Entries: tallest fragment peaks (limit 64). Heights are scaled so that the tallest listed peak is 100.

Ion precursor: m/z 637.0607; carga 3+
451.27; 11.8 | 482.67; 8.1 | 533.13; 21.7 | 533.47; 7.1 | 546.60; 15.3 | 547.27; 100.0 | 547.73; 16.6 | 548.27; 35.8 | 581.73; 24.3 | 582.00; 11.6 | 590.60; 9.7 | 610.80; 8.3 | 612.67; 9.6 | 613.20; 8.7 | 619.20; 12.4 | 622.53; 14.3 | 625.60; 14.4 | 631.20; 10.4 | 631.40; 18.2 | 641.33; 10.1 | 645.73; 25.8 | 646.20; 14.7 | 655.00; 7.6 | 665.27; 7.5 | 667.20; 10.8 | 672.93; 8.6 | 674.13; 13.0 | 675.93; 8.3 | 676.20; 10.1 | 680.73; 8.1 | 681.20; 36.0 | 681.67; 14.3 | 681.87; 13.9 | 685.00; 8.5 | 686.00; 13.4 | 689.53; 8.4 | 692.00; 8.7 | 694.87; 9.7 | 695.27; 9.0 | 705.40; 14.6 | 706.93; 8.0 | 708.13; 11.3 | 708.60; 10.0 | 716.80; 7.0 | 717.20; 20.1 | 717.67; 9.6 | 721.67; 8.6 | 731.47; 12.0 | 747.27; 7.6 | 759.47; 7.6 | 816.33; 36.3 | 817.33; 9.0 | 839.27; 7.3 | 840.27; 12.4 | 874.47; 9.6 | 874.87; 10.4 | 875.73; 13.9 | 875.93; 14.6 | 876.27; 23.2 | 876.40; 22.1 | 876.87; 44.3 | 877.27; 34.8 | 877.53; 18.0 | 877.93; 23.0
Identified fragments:
* 451.27 = y1 +K(+304.21)
* 816.33 = y5
* 547.27 = b4²⁺
* 582.00 = b5²⁺ +S(-18.01)
* 681.20 = b7²⁺ +QA
* 817.33 = y5 M+1
Sequence: (+304.21)-K(+304.21)LNES(-18.01)QAPK(+304.21), 0.90
Mass error: -0.6 ppm; Share of listed intensity explained: 20%; Cleavages seen: 4 of 8; Protein: Immunoglobulin G-binding protein A (spa, P38507)

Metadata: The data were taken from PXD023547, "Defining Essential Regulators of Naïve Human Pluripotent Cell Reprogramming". Origin (species): Homo sapiens. Dual cross-linking (DSG, formaldehyde), feeder depletion, nuclear chromatin sonication, anti-PCGF3+5 immunoprecipitation, on-bead trypsin digestion, TMT 16-plex labelling (qPLEX-RIME), Orbitrap Fusion Lumos LC-MS/MS; processed in Proteome Discoverer. Recorded for this sample: material: pluripotent stem cell chromatin; extract: anti-PCGF3+5 chromatin immunoprecipitation (RIME). For digestion, trypsin was used. MS2 spectra: CID, acquired on Orbitrap Fusion Lumos. Fragment masses are of low resolution, good to about 0.5 m/z.